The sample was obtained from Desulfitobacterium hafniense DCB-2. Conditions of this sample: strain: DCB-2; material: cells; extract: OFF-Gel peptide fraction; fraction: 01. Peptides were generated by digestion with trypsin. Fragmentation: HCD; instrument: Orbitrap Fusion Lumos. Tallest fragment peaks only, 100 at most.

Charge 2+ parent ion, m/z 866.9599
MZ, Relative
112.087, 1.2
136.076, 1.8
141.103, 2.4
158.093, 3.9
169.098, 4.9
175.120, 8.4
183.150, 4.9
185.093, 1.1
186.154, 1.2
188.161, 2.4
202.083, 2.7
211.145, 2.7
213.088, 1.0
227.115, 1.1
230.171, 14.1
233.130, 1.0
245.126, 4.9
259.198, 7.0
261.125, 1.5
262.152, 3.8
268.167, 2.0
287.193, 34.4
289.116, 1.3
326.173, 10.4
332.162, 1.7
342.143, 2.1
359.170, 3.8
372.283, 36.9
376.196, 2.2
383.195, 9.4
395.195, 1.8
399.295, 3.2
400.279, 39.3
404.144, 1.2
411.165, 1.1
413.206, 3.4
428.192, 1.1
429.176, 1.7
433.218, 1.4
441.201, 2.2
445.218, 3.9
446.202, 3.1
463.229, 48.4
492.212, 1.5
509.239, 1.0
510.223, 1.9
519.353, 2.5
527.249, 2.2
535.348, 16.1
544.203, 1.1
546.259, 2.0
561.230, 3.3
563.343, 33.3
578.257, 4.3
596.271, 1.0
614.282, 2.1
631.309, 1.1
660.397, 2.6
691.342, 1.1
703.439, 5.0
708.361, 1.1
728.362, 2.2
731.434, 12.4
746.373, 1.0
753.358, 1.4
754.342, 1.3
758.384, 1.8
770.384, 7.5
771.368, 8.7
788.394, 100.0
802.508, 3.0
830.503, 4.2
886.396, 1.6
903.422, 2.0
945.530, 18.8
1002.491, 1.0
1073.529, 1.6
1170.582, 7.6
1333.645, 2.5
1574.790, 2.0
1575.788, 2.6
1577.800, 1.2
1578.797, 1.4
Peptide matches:
- [+229.1629]-GIYPAVDPLDSNSR, very high
Monoisotopic mass: 1731.8995 Da
Explained intensity: 92%
Protein's organism: Desulfitobacterium hafniense
Precursor neutral mass: 1731.905 Da
Residues the ladder does not order: none
Fragment ions: y7 at 788.39, y4 at 463.23, b2 at 400.28, a2 at 372.28, b1 at 287.19, b3 at 563.34, b7 at 945.53, a3 at 535.35, whole tag at 230.17, b5 at 731.43, internal DPL at 326.17, internal PAVD at 383.20, y7-17 at 771.37, y1 at 175.12, y11 at 1170.58, y7-18 at 770.38, a1 at 259.20, a5 at 703.44, y2-17 at 245.13, internal PA at 169.10, internal PL-28 at 183.15, y5 at 578.26, b6 at 830.50, y4-18 at 445.22, y1-17 at 158.09, y3-17 at 359.17, y2 at 262.15, internal PLDS at 413.21, y5-17 at 561.23, y4-17 at 446.20, a6 at 802.51, internal PL at 211.15, internal SN at 202.08, b4 at 660.40, y12 at 1333.65, internal PA-28 at 141.10, y3 at 376.20, internal DPLD at 441.20, internal PLDSN at 527.25, internal PLDSNS at 614.28, internal PAV at 268.17, y8 at 903.42, imm(Y) at 136.08, internal YPA at 332.16, y10 at 1073.53, y8-17 at 886.40, internal YP at 261.13, internal SNS at 289.12, internal DSNS at 404.14, imm(R-17) at 112.09, internal DP-28 at 185.09, y6 at 691.34, internal DP at 213.09, y9 at 1002.49, internal YP-28 at 233.13